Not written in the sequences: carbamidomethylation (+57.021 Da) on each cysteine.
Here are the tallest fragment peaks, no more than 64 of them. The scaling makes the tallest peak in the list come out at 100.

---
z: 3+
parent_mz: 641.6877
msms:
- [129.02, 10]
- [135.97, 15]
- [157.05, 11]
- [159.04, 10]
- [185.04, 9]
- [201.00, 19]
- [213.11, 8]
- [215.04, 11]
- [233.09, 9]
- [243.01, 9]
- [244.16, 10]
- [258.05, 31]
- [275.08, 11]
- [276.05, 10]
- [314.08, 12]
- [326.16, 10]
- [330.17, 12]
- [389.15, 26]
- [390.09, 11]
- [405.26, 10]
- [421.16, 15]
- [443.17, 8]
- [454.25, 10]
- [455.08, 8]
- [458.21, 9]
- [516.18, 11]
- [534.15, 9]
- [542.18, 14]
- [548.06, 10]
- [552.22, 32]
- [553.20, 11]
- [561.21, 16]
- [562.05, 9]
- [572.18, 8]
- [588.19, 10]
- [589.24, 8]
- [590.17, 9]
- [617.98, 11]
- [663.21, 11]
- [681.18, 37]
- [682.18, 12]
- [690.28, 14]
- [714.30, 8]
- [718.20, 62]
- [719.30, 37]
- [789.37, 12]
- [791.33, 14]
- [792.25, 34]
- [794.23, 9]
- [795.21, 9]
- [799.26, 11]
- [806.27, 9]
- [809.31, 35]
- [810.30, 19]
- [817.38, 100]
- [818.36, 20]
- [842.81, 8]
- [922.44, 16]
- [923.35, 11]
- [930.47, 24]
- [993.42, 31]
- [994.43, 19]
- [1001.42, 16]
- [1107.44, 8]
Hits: {"KFLEAEVIALQEYLEK": "99%"}
Formula: C90H143N19O27; Calculated monoisotopic mass: 1922.0401 Da; Error: +0.6 ppm; Explained intensity: 66%; Protein match: Uncharacterized protein (Tery_2807, Q110U1); Protein positions: 278-293; Taxon: Trichodesmium erythraeum
Marked peaks: y4 = 552.22; y5 = 681.18; y6 = 809.31; y6++ = 405.26; y7 = 922.44; y8 = 993.42; b6 = 718.20; b7 = 817.38; b8 = 930.47; b9 = 1001.42; y1-H2O = 129.02; y5-H2O = 663.21; y6-H2O = 791.33; y6-NH3 = 792.25; b5-NH3 = 572.18; a5 = 561.21; a6 = 690.28; a7 = 789.37; b2-H2O or y2-H2O = 258.05; y2 or b2 = 276.05; y3 or b3 = 389.15; imm Y = 135.97; y4 isotope = 553.20; y5 isotope = 682.18; b6 isotope = 719.30; y6 isotope = 810.30; b7 isotope = 818.36; y7 isotope = 923.35; y8 isotope = 994.43

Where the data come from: This one is from Trichodesmium erythraeum IMS101. Sample conditions: strain: IMS101. Proteolysis was carried out with trypsin. Acquisition was done on Orbitrap Fusion. The fragment scans are low resolution (about ±0.5 m/z).